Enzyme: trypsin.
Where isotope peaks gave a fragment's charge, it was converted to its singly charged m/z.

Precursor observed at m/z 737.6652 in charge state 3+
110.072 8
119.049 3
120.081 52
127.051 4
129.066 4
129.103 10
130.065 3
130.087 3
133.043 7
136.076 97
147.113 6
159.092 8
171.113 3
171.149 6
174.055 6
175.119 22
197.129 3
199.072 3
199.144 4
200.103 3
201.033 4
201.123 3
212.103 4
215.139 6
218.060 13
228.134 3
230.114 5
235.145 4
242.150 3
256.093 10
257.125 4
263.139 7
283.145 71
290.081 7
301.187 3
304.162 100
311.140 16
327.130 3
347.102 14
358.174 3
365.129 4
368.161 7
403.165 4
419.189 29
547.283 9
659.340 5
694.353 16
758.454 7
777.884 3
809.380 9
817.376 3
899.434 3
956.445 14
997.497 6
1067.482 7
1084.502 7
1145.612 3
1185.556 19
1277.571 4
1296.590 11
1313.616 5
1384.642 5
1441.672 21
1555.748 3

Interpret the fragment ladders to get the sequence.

The neutral mass of the precursor (m/z 737.6652, 3+) is 2209.974 Da.

y series, C-terminal end first, starting from the mass of water plus a proton (19.018):
y1 175.119: +156.101 = R
y2 304.162: +129.043 = E
y3 419.189: +115.027 = a mass that would fit D
y4 547.283: +128.094 = K
y5 694.353: +147.070 = F
y6 809.380: +115.027 = D
y7 956.445: +147.065 = F
y8 1084.502: +128.057 = Q
y9 1185.556: +101.054 = T
y10 1313.616: +128.060 = Q
y11 1384.642: +71.026 = A
y12 1441.672: +57.030 = G
Mass difference, last y ion to MH+: 769.31 = an open gap

Start at 1.007 (a proton) and follow the b series from the N-terminus:
b2 311.140: +310.133 = a gap that fits F + Y (order open)
b3 368.161: +57.021 = G

Joining the ladders at b 368.161 and y 1441.672: 402.16 = an open gap

The steps fix {310.133}G{402.16}GAQTQFDFK{115.027}ER, where a mass stands for residues that they leave open.

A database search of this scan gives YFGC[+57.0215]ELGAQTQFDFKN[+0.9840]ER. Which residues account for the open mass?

YF weighs 310.132, for the gap of 310.133.
C[+57.0215]EL weighs 402.157, for the gap of 402.16.
N[+0.9840] weighs 115.027, for the gap of 115.027.
Total: 2209.974 Da calculated, 2209.974 Da from the precursor.

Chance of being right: 0.99
Matched peaks: 175.119 = y1; 304.162 = y2; 419.189 = y3; 547.283 = y4; 694.353 = y5; 809.380 = y6; 956.445 = y7; 1084.502 = y8; 1185.556 = y9; 1313.616 = y10; 1384.642 = y11; 1441.672 = y12; 777.884 = y13^2; 311.140 = b2; 368.161 = b3; 1067.482 = y8-NH3; 1296.590 = y10-NH3; 283.145 = a2; 129.066 = internal-GA; 171.113 = internal-LG; 200.103 = internal-AQ; 212.103 = internal-QT-H2O; 218.060 = internal-GC[+57.0215]; 230.114 = internal-QT; 242.150 = internal-LGA; 257.125 = internal-GAQ; 290.081 = internal-C[+57.0215]E; 347.102 = internal-GC[+57.0215]E; 358.174 = internal-QTQ; 365.129 = internal-FGC[+57.0215]; 403.165 = internal-C[+57.0215]EL; 120.081 = imm F; 133.043 = imm C(cam); 136.076 = imm Y